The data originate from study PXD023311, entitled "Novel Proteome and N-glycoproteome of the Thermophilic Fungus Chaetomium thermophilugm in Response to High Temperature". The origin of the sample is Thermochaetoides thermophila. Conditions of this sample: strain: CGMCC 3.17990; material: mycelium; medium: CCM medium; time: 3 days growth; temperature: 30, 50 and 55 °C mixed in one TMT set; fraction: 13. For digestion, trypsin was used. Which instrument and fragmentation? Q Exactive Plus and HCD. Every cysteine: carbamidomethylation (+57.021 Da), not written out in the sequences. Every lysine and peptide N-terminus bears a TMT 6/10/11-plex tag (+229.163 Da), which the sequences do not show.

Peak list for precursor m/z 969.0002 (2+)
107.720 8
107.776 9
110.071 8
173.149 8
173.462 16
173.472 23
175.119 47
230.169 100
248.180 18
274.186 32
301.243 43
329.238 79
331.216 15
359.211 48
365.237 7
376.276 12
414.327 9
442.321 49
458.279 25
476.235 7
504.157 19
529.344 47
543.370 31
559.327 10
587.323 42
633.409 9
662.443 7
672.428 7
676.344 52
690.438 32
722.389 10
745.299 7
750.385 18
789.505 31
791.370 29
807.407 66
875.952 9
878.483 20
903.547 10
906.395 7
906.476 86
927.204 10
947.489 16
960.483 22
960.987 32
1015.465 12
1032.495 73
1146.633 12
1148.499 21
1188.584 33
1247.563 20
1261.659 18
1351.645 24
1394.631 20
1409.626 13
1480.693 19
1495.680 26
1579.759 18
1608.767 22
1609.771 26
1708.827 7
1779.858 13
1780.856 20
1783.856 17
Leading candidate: VITFVNQDDCIEVR - high
Molecular formula: C81[13C]4H138N21[15N]O27S | Monoisotopic mass: 1935.9927 Da | Precursor mass error: -3.5 ppm | Bond coverage: 11 of 13 | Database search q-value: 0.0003 | Organism: Chaetomium thermophilum | Residues the ladder does not order: C10-E12
What each peak is: 230.169 = whole tag, 329.238 = b1+, 676.344 = y5+, 442.321 = b2+, 175.119 = y1+, 301.243 = a1+, 960.987 = precursor-NH3++ isotope, 274.186 = y2+, 690.438 = b4+, 789.505 = b5+, 543.370 = b3+, 791.370 = y6+, 1609.771 = y13+ isotope, 1495.680 = y12+, 1608.767 = y13+, 960.483 = precursor-NH3++, 1148.499 = y9+, 1394.631 = y11+, 1247.563 = y10+, 1261.659 = b9+, 1146.633 = b8+, 903.547 = b6+, 414.327 = a2+, 906.395 = y7+, 662.443 = a4+, 672.428 = b4-H2O+
Likely co-fragmented peptide: EVEYGVPMCDLQLR (2+, m/z 969.49): 458.279 = b2+, 529.344 = y4+, 587.323 = b3+, 750.385 = b4+, 807.407 = b5+, 906.476 = b6+, 1032.495 = y8+, 1188.584 = y10+, 1351.645 = y11+, 1409.626 = b10+, 1480.693 = y12+, 1579.759 = y13+